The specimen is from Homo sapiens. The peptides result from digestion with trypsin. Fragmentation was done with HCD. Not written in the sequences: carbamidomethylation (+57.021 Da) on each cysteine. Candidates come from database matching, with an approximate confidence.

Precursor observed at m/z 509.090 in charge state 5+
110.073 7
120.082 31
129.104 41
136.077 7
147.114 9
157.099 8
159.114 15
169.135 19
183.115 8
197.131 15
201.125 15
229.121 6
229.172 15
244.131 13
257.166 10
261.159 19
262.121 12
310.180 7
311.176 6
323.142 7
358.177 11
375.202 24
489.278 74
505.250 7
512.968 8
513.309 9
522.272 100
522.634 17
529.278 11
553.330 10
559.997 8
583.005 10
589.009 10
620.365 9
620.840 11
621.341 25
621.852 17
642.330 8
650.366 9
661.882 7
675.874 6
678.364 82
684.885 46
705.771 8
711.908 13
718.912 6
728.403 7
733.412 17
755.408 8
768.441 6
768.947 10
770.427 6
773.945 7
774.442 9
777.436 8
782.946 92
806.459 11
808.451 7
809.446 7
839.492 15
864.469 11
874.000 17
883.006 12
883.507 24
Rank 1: KREDIQLKDLEPVLSVGVFNNK, confident
Calculated mass: 2540.3962 Da | Backbone bonds with an ion: 15 of 21 | From protein: Torsin-1B (TOR1B, O14657)
Fragment ions:
- 120.082: imm. F
- 129.104: y1-H2O
- 147.114: y1
- 157.099: internal-VG
- 169.135: internal-PV-CO
- 183.115: internal-LS-H2O
- 197.131: internal-PV
- 201.125: internal-LS
- 229.121: internal-DI
- 244.131: y2-NH3
- 261.159: y2
- 262.121: internal-FN
- 311.176: y5^2
- 358.177: y3-NH3
- 375.202: y3
- 489.278: y9^2
- 505.250: y4-NH3
- 522.272: y4
- 529.278: b4
- 559.997: b14^3
- 589.009: b15^3
- 620.365: b10^2
- 621.341: y5
- 675.874: b11-H2O^2
- 678.364: y6
- 684.885: b11^2
- 733.412: b12^2
- 770.427: b6
- 773.945: b13-H2O^2
- 774.442: b13-NH3^2
- 777.436: y7
- 782.946: b13^2
- 839.492: b14^2
- 864.469: y8
- 874.000: b15-H2O^2
- 883.006: b15^2
- 883.507: b7